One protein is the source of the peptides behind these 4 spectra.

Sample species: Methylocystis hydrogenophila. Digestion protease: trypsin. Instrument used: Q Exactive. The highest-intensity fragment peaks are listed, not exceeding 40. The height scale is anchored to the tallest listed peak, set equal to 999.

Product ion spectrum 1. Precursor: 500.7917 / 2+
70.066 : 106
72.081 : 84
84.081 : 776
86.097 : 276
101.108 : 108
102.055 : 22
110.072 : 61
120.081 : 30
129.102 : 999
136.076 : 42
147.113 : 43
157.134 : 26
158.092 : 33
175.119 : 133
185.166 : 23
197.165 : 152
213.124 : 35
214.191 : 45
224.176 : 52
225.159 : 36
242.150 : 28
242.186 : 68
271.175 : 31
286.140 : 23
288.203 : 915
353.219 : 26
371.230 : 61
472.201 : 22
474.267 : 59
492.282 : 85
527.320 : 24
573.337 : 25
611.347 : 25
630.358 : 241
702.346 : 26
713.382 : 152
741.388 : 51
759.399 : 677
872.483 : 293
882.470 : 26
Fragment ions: y1 +R 175.119, y2 +L 288.203, y4 +AD 474.267, y5 +V 573.337, y6 +G 630.358, y7 +E 759.399, y8 +I 872.483, b2 +KI 242.186, b3 +E 371.230, b5 +GV 527.320, b7 +AD 713.382, y1-NH3 158.092, y2-NH3 271.175, y7-H2O 741.388, b2-H2O 224.176, b2-NH3 225.159, b3-H2O 353.219, a1 101.108, a2 214.191, precursor-NH3^2 492.282, internal EGV 286.140, V immonium 72.081, K-NH3 immonium 84.081, L/I immonium 86.097, E immonium 102.055
Top candidate: KIEGVADLR - 99%

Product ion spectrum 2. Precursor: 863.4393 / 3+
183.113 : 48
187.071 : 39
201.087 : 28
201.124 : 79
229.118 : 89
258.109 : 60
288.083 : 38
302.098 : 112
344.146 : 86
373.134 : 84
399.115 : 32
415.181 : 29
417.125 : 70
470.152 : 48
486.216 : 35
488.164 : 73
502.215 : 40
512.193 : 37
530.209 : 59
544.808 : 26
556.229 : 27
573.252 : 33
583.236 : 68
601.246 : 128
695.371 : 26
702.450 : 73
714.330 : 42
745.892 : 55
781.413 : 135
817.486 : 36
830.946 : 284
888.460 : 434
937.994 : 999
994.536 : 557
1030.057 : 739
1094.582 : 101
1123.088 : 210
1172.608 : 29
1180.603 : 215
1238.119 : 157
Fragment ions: y6 702.450, y7 +D 817.486, y9^2 +RD 544.808, y12^2 +ATE 695.371, y13^2 +T 745.892, y14^2 +A 781.413, y15^2 +V 830.946, y16^2 +D 888.460, y17^2 +V 937.994, y18^2 +I 994.536, y19^2 +A 1030.057, y20^2 +E 1094.582, y21^2 +G 1123.088, y22^2 +D 1180.603, y23^2 +D 1238.119, b2 +LD 229.118, b3 +D 344.146, b5 +GE 530.209, b6 +A 601.246, b7 +I 714.330, b6-H2O 583.236, a2 201.124, a5 502.215, a6 573.252, internal GE 187.071, internal EA 201.087, internal GEA 258.109, internal DDG 288.083, internal DGE 302.098, internal DGEA 373.134, internal DDGE 417.125
Top candidate: LDDGEAIVDVATATERDDVLLTTR - 99%

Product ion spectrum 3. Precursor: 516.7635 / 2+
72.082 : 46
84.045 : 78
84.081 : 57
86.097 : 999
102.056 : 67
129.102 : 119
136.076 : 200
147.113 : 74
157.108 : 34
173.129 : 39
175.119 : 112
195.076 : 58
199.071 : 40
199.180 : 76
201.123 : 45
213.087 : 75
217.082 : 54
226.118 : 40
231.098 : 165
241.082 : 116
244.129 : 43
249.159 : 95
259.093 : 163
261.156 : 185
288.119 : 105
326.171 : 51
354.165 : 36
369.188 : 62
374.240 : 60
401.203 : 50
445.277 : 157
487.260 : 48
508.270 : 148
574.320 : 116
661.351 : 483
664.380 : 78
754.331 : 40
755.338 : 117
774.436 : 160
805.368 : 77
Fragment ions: y1 +K 147.113, y2 +N 261.156, y3 +L 374.240, y4 +A 445.277, y5 +E 574.320, y6 +S 661.351, y7 +I 774.436, b2 +EE 259.093, y1-H2O 129.102, y2-NH3 244.129, b2-H2O 241.082, b3-H2O 354.165, a1 102.056, a2 231.098, internal IS-CO 173.129, internal SE-H2O 199.071, internal IS 201.123, internal SE 217.082, internal SEA 288.119, internal ISEA 401.203, E-H2O immonium 84.045, K-NH3 immonium 84.081, L/I immonium 86.097
Top candidate: EEISEALNK - 99%

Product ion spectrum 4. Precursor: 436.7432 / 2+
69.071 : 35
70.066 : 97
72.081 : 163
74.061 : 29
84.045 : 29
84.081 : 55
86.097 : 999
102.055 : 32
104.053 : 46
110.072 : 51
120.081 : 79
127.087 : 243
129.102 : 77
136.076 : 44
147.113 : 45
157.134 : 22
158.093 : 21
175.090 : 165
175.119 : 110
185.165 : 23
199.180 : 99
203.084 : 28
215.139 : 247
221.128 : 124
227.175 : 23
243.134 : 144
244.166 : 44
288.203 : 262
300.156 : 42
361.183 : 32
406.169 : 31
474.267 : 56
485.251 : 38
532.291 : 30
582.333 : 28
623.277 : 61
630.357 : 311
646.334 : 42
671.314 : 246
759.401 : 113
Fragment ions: y1 +R 175.119, y2 +L 288.203, y4 +AD 474.267, y6 +GV 630.357, y7 +E 759.401, b2 +IE 243.134, b3 +G 300.156, y1-NH3 158.093, a2 215.139, V immonium 72.081, E-H2O immonium 84.045, L/I immonium 86.097, E immonium 102.055
Top candidate: IEGVADLR - 99%

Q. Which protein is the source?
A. DNA gyrase subunit A (gyrA, A0ABX6ED46, Methylocystis rosea).

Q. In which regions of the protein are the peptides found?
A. KIEGVADLR (294-302), IEGVADLR (295-302), EEISEALNK (473-481), LDDGEAIVDVATATERDDVLLTTR (680-703).

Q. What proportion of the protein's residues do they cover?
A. They account for 42 of the protein's 909 residues (5%).